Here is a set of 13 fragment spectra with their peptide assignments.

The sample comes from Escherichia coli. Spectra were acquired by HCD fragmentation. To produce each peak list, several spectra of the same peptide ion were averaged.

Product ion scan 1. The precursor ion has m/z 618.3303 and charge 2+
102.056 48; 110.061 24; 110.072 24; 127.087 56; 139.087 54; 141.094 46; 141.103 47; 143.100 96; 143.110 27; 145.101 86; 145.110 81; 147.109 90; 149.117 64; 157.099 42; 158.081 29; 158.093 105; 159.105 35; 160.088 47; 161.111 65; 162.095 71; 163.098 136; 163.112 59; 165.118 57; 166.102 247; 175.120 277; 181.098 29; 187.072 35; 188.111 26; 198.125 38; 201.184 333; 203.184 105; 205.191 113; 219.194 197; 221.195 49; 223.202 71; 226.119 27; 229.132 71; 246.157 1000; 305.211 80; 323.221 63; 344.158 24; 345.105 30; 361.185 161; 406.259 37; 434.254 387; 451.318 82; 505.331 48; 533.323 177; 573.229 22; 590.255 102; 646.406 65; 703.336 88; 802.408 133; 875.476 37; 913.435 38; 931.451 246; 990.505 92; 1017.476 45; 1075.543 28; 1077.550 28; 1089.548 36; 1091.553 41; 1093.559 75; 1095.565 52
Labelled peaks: 175.120 -> y1, 246.157 -> y2, 361.185 -> y3, 590.255 -> y6, 703.336 -> y7, 802.408 -> y8, 434.254 -> b1, 533.323 -> b2, 646.406 -> b3, 875.476 -> b6, 990.505 -> b7, 158.093 -> y1-NH3, 229.132 -> y2-NH3, 344.158 -> y3-NH3, 573.229 -> y6-NH3, 406.259 -> a1, 505.331 -> a2, 187.072 -> internal DA, 345.105 -> internal GGDD, 102.056 -> E immonium, 305.211 -> whole tag
Possible identities:
1. [iTRAQ8plex]-EVIGGDDAR [near certain]
Chemical formula: C44[13C]7H86N15[15N]O19; Calculated mass: 1234.6460 Da; Species: Escherichia coli

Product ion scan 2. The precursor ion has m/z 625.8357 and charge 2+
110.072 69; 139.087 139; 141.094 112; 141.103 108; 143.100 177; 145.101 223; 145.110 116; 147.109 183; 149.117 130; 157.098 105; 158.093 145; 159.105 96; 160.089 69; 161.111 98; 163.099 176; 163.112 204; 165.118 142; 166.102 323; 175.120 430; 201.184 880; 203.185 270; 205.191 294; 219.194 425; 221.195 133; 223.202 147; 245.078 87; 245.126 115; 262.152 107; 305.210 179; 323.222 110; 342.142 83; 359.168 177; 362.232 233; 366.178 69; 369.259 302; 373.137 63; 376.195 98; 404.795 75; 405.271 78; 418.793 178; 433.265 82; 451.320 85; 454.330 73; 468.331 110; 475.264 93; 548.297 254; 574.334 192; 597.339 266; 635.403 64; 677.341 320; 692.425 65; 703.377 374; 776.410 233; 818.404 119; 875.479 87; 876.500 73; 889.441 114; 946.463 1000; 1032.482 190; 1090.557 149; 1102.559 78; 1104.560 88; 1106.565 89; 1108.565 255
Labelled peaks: 175.120 -> y1, 262.152 -> y2, 376.195 -> y3, 475.264 -> y4, 574.334 -> y5, 703.377 -> y6, 818.404 -> y7, 889.441 -> y8, 362.232 -> b1, 548.297 -> b3, 677.341 -> b4, 776.410 -> b5, 875.479 -> b6, 158.093 -> y1-NH3, 245.126 -> y2-NH3, 359.168 -> y3-NH3, 405.271 -> a2, 305.210 -> whole tag
Possible identities:
1. [iTRAQ8plex]-GADEVVNSR [near certain]
Chemical formula: C44[13C]7H87N16[15N]O19; Calculated mass: 1249.6569 Da; Species: Escherichia coli

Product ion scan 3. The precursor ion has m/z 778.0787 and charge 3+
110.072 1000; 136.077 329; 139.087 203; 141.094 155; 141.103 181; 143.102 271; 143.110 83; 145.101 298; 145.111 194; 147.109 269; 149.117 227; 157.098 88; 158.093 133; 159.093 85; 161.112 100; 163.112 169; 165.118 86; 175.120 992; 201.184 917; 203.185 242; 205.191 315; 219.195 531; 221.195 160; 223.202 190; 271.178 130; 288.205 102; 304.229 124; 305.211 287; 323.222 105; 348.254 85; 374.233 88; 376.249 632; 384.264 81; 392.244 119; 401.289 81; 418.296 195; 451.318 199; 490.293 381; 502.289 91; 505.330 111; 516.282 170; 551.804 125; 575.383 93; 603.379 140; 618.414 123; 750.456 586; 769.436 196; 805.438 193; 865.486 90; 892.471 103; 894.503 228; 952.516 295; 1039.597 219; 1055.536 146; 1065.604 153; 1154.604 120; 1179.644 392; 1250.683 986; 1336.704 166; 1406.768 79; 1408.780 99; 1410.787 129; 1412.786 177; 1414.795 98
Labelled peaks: 451.318 -> y1, 418.296 -> b1, 894.503 -> b5, 516.282 -> b6++, 551.804 -> b7++, 110.072 -> H immonium, 305.211 -> whole tag
Possible identities:
1. [iTRAQ8plex]-IFNTNHAFC[Carbamidomethyl]LETEK[iTRAQ8plex] [very likely]
Chemical formula: C90[13C]14H162N26[15N]2O30S; Calculated mass: 2331.2143 Da; Species: Escherichia coli

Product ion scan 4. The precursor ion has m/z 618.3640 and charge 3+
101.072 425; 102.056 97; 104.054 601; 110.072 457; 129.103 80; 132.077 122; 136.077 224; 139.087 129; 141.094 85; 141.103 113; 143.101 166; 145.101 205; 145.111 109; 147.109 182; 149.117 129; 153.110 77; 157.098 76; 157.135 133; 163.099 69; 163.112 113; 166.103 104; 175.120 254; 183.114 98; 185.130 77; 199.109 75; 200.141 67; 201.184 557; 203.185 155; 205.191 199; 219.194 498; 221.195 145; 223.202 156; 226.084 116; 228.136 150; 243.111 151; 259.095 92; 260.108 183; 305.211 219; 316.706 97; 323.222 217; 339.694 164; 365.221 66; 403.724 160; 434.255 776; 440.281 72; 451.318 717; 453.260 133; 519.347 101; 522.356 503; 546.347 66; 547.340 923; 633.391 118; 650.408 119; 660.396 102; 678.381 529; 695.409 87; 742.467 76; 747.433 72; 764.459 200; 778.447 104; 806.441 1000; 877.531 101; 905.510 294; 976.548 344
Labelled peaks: 451.318 -> y1, 522.356 -> y2, 650.408 -> y3, 764.459 -> y4, 434.255 -> b1, 547.340 -> b2, 678.381 -> b3, 806.441 -> b4, 905.510 -> b5, 976.548 -> b6, 633.391 -> y3-NH3, 747.433 -> y4-NH3, 519.347 -> a2, 778.447 -> a4, 157.135 -> internal AL-CO, 185.130 -> internal AL, 200.141 -> internal QV-CO, 228.136 -> internal QV, 243.111 -> internal NQ, 260.108 -> internal MQ, 101.072 -> Q immonium, 102.056 -> E immonium, 104.054 -> M immonium, 305.211 -> whole tag
Possible identities:
1. [iTRAQ8plex]-EIMQVALNQAK[iTRAQ8plex] [near certain]
Chemical formula: C67[13C]14H141N21[15N]2O23S; Calculated mass: 1852.0702 Da; Species: Escherichia coli

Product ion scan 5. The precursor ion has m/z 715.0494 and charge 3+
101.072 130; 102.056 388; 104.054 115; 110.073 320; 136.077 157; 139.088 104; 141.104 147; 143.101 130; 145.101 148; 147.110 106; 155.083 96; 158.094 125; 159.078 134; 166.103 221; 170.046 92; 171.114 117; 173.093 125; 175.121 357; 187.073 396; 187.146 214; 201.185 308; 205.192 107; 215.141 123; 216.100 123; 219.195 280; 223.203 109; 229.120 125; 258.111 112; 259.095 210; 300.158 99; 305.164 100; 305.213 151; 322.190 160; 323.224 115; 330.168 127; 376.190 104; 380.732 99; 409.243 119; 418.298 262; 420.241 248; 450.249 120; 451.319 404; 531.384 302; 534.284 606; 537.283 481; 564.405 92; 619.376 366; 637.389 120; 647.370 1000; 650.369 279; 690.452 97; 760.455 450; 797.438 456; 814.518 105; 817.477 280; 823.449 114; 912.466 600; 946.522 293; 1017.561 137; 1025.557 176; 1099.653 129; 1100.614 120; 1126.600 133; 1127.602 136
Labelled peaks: 175.121 -> y1, 322.190 -> y2, 450.249 -> y3, 537.283 -> y4, 650.369 -> y5, 797.438 -> y6, 912.466 -> y7, 1025.557 -> y8, 1126.600 -> y9, 420.241 -> b1, 534.284 -> b3, 647.370 -> b4, 760.455 -> b5, 817.477 -> b6, 946.522 -> b7, 1017.561 -> b8, 158.094 -> y1-NH3, 305.164 -> y2-NH3, 619.376 -> a4, 145.101 -> internal AT-CO, 155.083 -> internal AT-H2O, 159.078 -> internal GE-CO, 171.114 -> internal GI, 173.093 -> internal AT, 187.073 -> internal GE, 187.146 -> internal TL-CO, 215.141 -> internal TL, 216.100 -> internal SQ, 229.120 -> internal LD, 258.111 -> internal GEA, 300.158 -> internal IGE, 330.168 -> internal TLD, 376.190 -> internal LDF, 101.072 -> Q immonium, 102.056 -> E immonium, 305.213 -> whole tag, 1127.602 -> y9 13C
Possible identities:
1. [iTRAQ8plex]-DGGIIGEATLDFISQFR [near certain]
Chemical formula: C89[13C]7H151N24[15N]O30; Calculated mass: 2142.1264 Da; Species: Escherichia coli

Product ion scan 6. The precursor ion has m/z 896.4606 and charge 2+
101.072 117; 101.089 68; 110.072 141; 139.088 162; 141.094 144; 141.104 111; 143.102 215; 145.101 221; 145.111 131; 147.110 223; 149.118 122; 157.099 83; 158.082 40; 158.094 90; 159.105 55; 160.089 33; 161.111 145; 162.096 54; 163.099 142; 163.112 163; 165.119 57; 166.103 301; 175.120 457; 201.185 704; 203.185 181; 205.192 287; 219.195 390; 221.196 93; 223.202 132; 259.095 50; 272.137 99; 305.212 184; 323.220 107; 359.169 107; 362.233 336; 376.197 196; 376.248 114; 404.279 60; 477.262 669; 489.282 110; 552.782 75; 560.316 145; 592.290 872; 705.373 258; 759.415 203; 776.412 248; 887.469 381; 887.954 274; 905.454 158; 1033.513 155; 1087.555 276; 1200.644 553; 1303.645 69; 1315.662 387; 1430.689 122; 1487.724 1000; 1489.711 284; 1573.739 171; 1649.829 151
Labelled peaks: 175.120 -> y1, 376.197 -> y3, 489.282 -> y4, 560.316 -> y5, 759.415 -> y7, 887.469 -> y8, 1087.555 -> y10, 1200.644 -> y11, 1315.662 -> y12, 1430.689 -> y13, 362.233 -> b1, 477.262 -> b2, 592.290 -> b3, 705.373 -> b4, 776.412 -> b5, 905.454 -> b6, 1033.513 -> b7, 1303.645 -> b10, 158.094 -> y1-NH3, 272.137 -> y2-NH3, 359.169 -> y3-NH3, 887.954 -> prec-NH3++, 101.072 -> Q immonium, 305.212 -> whole tag
Possible identities:
1. [iTRAQ8plex]-GDDLAEQAQALSNR [near certain]
Chemical formula: C66[13C]7H122N23[15N]O28; Calculated mass: 1790.9066 Da; Species: Escherichia coli

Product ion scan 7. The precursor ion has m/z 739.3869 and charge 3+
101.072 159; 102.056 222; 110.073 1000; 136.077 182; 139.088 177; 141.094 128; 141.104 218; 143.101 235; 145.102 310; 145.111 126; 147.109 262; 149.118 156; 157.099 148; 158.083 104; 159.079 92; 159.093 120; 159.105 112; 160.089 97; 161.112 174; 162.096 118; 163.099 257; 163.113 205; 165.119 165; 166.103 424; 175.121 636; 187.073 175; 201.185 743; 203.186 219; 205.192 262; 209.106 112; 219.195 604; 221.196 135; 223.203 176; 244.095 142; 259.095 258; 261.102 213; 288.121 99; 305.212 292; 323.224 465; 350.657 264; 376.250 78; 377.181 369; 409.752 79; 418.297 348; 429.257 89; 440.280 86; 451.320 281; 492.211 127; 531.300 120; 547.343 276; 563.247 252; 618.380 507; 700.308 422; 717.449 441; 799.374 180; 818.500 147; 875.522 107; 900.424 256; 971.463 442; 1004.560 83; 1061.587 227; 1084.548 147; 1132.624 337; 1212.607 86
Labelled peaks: 175.121 -> y1, 377.181 -> y3, 492.211 -> y4, 563.247 -> y5, 700.308 -> y6, 350.657 -> y6++, 799.374 -> y7, 900.424 -> y8, 971.463 -> y9, 1084.548 -> y10, 1212.607 -> y12, 418.297 -> b1, 547.343 -> b2, 618.380 -> b3, 717.449 -> b4, 818.500 -> b5, 875.522 -> b6, 1004.560 -> b7, 1061.587 -> b8, 1132.624 -> b9, 159.079 -> internal TG, 187.073 -> internal GE, 209.106 -> internal HA, 244.095 -> internal GEG, 288.121 -> internal TGE, 102.056 -> E immonium, 110.073 -> H immonium, 305.212 -> whole tag
Possible identities:
1. [iTRAQ8plex]-IEAVTGEGAIATVHADSDR [near certain]
Chemical formula: C86[13C]7H154N27[15N]O34; Calculated mass: 2215.1387 Da; Species: Escherichia coli

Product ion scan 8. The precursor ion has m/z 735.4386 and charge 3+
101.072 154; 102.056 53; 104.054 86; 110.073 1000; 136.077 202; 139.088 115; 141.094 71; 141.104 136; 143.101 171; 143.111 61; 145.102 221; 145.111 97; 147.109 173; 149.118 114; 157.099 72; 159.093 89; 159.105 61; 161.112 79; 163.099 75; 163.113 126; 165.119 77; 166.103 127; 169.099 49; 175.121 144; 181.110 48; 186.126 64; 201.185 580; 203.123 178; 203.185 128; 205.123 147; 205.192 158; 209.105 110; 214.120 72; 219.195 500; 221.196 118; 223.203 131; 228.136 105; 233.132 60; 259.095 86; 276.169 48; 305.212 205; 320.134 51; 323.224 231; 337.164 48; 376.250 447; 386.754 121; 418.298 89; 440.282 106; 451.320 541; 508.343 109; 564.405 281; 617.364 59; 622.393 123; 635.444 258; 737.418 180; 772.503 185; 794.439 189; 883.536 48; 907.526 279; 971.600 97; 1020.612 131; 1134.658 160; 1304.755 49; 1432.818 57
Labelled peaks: 451.320 -> y1, 564.405 -> y2, 635.444 -> y3, 772.503 -> y4, 386.754 -> y4++, 971.600 -> y6, 376.250 -> b1, 622.393 -> b3, 737.418 -> b4, 794.439 -> b5, 907.526 -> b6, 1020.612 -> b7, 1134.658 -> b8, 1304.755 -> b10, 1432.818 -> b11, 883.536 -> y5-NH3, 181.110 -> internal HA-CO, 186.126 -> internal NV-CO, 209.105 -> internal HA, 214.120 -> internal NV, 228.136 -> internal IN, 337.164 -> internal AQH, 440.282 -> internal LINV, 101.072 -> Q immonium, 110.073 -> H immonium, 305.212 -> whole tag
Possible identities:
1. [iTRAQ8plex]-AVFN[Deamidated]GLINVAQHAIK[iTRAQ8plex] [near certain]
Chemical formula: C87[13C]14H166N26[15N]2O26; Calculated mass: 2203.2938 Da; Species: Escherichia coli

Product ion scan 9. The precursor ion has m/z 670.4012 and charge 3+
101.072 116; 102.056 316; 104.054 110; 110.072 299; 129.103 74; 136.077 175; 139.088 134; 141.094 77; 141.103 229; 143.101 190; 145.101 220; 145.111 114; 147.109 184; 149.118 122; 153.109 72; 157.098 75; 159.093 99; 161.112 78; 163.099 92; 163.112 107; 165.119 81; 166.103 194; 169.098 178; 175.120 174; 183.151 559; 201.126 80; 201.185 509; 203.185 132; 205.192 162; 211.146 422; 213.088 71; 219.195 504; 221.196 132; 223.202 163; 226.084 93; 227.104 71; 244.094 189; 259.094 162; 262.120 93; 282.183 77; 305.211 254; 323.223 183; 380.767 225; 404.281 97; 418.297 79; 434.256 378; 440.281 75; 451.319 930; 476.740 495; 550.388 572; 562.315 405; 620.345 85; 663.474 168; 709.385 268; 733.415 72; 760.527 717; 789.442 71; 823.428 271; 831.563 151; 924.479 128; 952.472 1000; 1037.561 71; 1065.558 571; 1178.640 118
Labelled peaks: 451.319 -> y1, 550.388 -> y2, 663.474 -> y3, 760.527 -> y4, 380.767 -> y4++, 831.563 -> y5, 434.256 -> b1, 562.315 -> b2, 709.385 -> b3, 823.428 -> b4, 952.472 -> b5, 1065.558 -> b6, 1178.640 -> b7, 924.479 -> a5, 1037.561 -> a6, 141.103 -> internal AP-CO, 169.098 -> internal AP, 183.151 -> internal PL-CO, 211.146 -> internal PL, 226.084 -> internal NE-H2O, 244.094 -> internal NE, 262.120 -> internal FN, 282.183 -> internal IAP, 101.072 -> Q immonium, 102.056 -> E immonium, 305.211 -> whole tag
Possible identities:
1. [iTRAQ8plex]-EQFNELIAPLVK[iTRAQ8plex] [near certain]
Chemical formula: C79[13C]14H153N21[15N]2O25; Calculated mass: 2008.1818 Da; Species: Escherichia coli

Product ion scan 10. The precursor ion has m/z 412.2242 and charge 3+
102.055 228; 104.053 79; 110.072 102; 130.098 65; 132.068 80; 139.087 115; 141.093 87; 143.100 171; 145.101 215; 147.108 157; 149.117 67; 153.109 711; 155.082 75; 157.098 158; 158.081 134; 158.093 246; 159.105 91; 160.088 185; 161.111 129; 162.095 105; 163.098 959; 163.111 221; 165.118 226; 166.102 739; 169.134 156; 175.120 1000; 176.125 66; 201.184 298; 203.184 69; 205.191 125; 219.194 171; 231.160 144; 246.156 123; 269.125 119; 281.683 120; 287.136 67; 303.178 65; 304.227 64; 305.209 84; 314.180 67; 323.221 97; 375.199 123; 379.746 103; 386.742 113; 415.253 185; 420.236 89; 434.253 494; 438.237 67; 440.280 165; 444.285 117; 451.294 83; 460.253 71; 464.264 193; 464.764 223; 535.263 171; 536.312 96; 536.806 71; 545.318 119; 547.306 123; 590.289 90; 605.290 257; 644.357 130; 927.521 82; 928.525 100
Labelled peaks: 175.120 -> y1, 375.199 -> y3, 605.290 -> y5, 434.253 -> b1, 158.093 -> y1-NH3, 287.136 -> y2-NH3, 102.055 -> E immonium, 305.209 -> whole tag, 176.125 -> y1 13C
Possible identities:
1. [iTRAQ8plex]-EPVTEAER [near certain]
Chemical formula: C45[13C]7H87N14[15N]O19; Calculated mass: 1233.6508 Da; Species: Escherichia coli

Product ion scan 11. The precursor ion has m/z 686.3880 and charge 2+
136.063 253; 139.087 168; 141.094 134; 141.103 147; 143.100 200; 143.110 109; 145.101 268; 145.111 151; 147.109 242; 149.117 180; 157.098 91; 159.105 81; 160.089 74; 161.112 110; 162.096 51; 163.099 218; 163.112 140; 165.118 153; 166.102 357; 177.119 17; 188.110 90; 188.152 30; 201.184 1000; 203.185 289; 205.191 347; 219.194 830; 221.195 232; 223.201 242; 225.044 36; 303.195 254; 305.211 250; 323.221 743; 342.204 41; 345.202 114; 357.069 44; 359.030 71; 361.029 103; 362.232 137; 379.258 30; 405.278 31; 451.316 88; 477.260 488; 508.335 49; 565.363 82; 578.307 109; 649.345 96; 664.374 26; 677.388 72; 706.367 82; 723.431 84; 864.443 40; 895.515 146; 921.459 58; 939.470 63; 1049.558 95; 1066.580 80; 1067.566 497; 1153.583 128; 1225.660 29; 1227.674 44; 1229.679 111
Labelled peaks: 451.316 -> y1, 508.335 -> y2, 565.363 -> y3, 723.431 -> y5, 895.515 -> y7, 362.232 -> b1, 477.260 -> b2, 578.307 -> b3, 649.345 -> b4, 706.367 -> b5, 864.443 -> b7, 921.459 -> b8, 677.388 -> prec-H2O++, 305.211 -> whole tag
Possible identities:
1. [iTRAQ8plex]-GDTAGTGGK[iTRAQ8plex] [very likely]
Chemical formula: C43[13C]14H98N16[15N]2O20; Calculated mass: 1370.7615 Da; Species: Escherichia coli

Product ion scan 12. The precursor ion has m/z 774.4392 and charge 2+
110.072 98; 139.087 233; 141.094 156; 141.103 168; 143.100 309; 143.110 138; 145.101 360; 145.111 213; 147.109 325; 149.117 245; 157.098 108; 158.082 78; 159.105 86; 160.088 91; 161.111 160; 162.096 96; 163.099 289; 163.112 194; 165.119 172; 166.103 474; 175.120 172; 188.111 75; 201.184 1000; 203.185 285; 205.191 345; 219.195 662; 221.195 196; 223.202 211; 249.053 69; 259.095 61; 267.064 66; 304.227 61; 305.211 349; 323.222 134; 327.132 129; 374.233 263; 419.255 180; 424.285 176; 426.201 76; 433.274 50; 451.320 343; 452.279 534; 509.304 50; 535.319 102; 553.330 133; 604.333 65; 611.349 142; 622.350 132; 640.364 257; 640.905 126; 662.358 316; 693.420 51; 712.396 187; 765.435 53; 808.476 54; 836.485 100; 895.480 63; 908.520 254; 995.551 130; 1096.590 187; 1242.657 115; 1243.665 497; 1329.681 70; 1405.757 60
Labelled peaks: 451.320 -> y1, 611.349 -> y2, 712.396 -> y3, 908.520 -> y5, 995.551 -> y6, 1096.590 -> y7, 452.279 -> b1, 553.330 -> b2, 640.364 -> b3, 836.485 -> b5, 535.319 -> b2-H2O, 622.350 -> b3-H2O, 424.285 -> a1, 765.435 -> prec-H2O++, 305.211 -> whole tag
Possible identities:
1. [iTRAQ8plex]-FTSPVTC[Carbamidomethyl]K[iTRAQ8plex] [near certain]
Chemical formula: C55[13C]14H114N16[15N]2O19S; Calculated mass: 1546.8639 Da; Species: Escherichia coli

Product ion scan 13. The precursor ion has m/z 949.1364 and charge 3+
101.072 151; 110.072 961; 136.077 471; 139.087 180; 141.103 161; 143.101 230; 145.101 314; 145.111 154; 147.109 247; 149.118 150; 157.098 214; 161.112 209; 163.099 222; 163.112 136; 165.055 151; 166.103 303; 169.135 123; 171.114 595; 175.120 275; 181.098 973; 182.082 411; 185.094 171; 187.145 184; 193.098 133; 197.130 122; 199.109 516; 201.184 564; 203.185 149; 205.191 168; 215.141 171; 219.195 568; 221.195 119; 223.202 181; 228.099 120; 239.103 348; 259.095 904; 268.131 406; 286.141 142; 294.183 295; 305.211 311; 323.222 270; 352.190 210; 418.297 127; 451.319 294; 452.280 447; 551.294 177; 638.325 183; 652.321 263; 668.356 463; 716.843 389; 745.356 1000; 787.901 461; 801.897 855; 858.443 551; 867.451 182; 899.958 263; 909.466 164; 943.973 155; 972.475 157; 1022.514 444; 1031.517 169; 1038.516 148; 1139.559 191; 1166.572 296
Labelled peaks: 182.082 -> y1, 239.103 -> y2, 352.190 -> y3, 452.280 -> b1, 668.356 -> b3, 867.451 -> b5, 1038.516 -> b7, 1166.572 -> b8, 652.321 -> b9++, 716.843 -> b10++, 745.356 -> b11++, 801.897 -> b12++, 858.443 -> b13++, 1031.517 -> b17++, 899.958 -> b14-H2O++, 943.973 -> b15-NH3++, 972.475 -> b16-NH3++, 1022.514 -> b17-H2O++, 1139.559 -> b19-H2O++, 157.098 -> internal SP-CO, 171.114 -> internal GI, 181.098 -> internal PT-H2O, 185.094 -> internal SP, 187.145 -> internal IT-CO, 197.130 -> internal IT-H2O, 199.109 -> internal PT, 215.141 -> internal IT, 268.131 -> internal SPT-H2O, 286.141 -> internal SPT, 101.072 -> Q immonium, 110.072 -> H immonium, 136.077 -> Y immonium, 305.211 -> whole tag
Possible identities:
1. [iTRAQ8plex]-FTDAQGNQHEGIITSGTFSPTLGY [near certain]
Chemical formula: C119[13C]7H189N32[15N]O42; Calculated mass: 2844.3873 Da; Species: Escherichia coli